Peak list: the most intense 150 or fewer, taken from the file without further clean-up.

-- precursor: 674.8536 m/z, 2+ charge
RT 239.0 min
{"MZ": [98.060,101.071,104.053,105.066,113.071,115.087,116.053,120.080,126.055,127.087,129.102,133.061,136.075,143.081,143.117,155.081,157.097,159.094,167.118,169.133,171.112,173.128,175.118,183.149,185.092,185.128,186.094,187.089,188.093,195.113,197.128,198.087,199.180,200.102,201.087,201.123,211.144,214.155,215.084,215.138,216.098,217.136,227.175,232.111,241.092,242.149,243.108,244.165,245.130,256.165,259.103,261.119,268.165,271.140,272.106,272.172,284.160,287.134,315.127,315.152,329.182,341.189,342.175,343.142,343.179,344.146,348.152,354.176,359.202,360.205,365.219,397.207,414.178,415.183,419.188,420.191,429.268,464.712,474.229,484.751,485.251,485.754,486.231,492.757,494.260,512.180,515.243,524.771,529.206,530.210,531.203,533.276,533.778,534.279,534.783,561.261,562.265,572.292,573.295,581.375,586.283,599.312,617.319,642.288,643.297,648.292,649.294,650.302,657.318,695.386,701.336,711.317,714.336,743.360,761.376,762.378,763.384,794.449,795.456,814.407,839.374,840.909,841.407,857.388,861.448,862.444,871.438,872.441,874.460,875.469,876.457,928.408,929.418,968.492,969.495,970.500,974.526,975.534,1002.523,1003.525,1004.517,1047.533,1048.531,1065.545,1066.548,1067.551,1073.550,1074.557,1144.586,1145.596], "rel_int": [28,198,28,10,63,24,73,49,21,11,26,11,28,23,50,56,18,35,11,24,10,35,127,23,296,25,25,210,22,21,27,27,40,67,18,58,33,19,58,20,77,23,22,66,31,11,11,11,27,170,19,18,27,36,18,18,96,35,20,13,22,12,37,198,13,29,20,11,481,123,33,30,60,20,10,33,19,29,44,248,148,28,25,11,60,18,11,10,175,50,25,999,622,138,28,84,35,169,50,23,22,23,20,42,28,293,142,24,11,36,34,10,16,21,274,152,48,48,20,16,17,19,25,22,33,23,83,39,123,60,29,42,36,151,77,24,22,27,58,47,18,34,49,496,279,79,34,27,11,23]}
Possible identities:
1) [Acetyl]-AAVPPGLEPWNR: confident, 99%
Modifications: acetylation on the N-terminus
Mass error: -0.7 ppm
Matched intensity: 49%
Source protein: Nucleolus and neural progenitor protein (NEPRO, Q6NW34)
Protein positions: 3-14
Organism: Homo sapiens
Measured neutral mass: 1347.693 Da
Fragment assignments: 127.087: int. PG-28, 143.117: int. AV-28, 155.081: int. PG, 157.097: a2, 167.118: int. PP-28, 169.133: int. VP-28, 171.112: int. AV, 175.118: y1, 185.092: b2, 186.094: b2 M+1, 195.113: int. PP, 197.128: int. VP, 256.165: a3, 268.165: int. AVP, 284.160: b3, 365.219: int. AVPP, 397.207: int. PGLE, 484.751: y8^2, 485.251: y8^2 M+1, 485.754: y8^2 M+2, 494.260: int. PPGLE, 533.276: y9^2, 533.778: y9^2 M+1, 534.279: y9^2 M+2, 534.783: y9^2 M+3, 572.292: y4, 573.295: y4 M+1, 701.336: y5, 871.438: y7, 872.441: y7 M+1, 874.460: b9, 875.469: b9 M+1, 968.492: y8, 969.495: y8 M+1, 970.500: y8 M+2, 1047.533: y9-18, 1065.545: y9, 1066.548: y9 M+1, 1067.551: y9 M+2

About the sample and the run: organism=Homo sapiens. Recorded for this sample: strain: K562; treatment: none (nuclear proteome); extract: nuclear extract, FASP digest; method: label-free, SAX fractionation; fraction: SAX pH 11. Fragmentation type: HCD.